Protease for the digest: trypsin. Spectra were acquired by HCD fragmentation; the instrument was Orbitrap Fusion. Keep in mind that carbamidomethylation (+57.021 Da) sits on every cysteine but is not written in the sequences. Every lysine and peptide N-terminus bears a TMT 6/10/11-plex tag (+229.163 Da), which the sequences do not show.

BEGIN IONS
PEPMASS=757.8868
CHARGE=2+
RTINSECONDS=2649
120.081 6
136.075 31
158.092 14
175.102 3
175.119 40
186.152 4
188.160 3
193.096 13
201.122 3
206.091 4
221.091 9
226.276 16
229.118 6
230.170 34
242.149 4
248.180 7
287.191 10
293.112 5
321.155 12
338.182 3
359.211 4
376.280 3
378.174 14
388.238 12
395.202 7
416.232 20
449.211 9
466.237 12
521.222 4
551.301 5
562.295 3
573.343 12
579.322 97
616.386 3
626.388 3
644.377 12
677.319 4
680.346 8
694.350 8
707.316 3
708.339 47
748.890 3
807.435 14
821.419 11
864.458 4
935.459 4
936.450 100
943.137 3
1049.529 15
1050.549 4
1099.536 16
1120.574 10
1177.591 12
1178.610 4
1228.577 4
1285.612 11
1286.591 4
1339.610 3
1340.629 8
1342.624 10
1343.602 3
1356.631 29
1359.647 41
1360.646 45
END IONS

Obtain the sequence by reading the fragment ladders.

In neutral form, the 2+ precursor at m/z 757.8868 has a mass of 1513.759 Da.

y ladder, read from the C-terminal end, beginning with water plus a proton (19.018):
y1 175.119: +156.101 = R
y2 338.182: +163.063 = Y
y3 395.202: +57.020 = G
y4 466.237: +71.035 = A
y5 579.322: +113.085 = L/I
y6 694.350: +115.028 = D
y7 807.435: +113.085 = L/I
y9 1099.536: +292.101 = perhaps E + Y (order unknown)
y10 1228.577: +129.041 = E
Gap between the last y ion and the whole peptide (MH+): 286.19 = G with the terminal +229.16

b-ion series, N-terminus onward, starting at 1.007 (a proton):
b1 287.191: +286.184 = G with the terminal +229.16
b2 416.232: +129.041 = E
b4 708.339: +292.107 = perhaps E + Y (order unknown)
b5 821.419: +113.080 = L/I
b6 936.450: +115.031 = D
b7 1049.529: +113.079 = L/I
b8 1120.574: +71.045 = A
b9 1177.591: +57.017 = G
The whole peptide (MH+ - H2O) lies 319.16 above the last b ion, matching perhaps R + Y (order unknown)

Sequence with mass gaps: GE[292.107 Da]LDLAGYR. L stands for leucine or isoleucine, which have the same mass.

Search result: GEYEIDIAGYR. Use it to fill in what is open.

292.107: YE, 292.106 by calculation
Total: 1513.762 Da calculated, 1513.759 Da from the precursor.

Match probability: 99%
Assignments:
175.119 → y1
338.182 → y2
395.202 → y3
466.237 → y4
579.322 → y5
694.350 → y6
807.435 → y7
1099.536 → y9
1228.577 → y10
287.191 → b1
416.232 → b2
708.339 → b4
821.419 → b5
936.450 → b6
1049.529 → b7
1120.574 → b8
1177.591 → b9
158.092 → y1-17
321.155 → y2-17
378.174 → y3-17
449.211 → y4-17
562.295 → y5-17
677.319 → y6-17
388.238 → a2
551.301 → a3
680.346 → a4
748.890 → prec-18(2+)
193.096 → internal-GY-28
201.122 → internal-ID-28
221.091 → internal-GY
229.118 → internal-ID
242.149 → internal-IAG
293.112 → internal-EY
521.222 → internal-YEID
136.075 → imm(Y)
230.170 → tag ion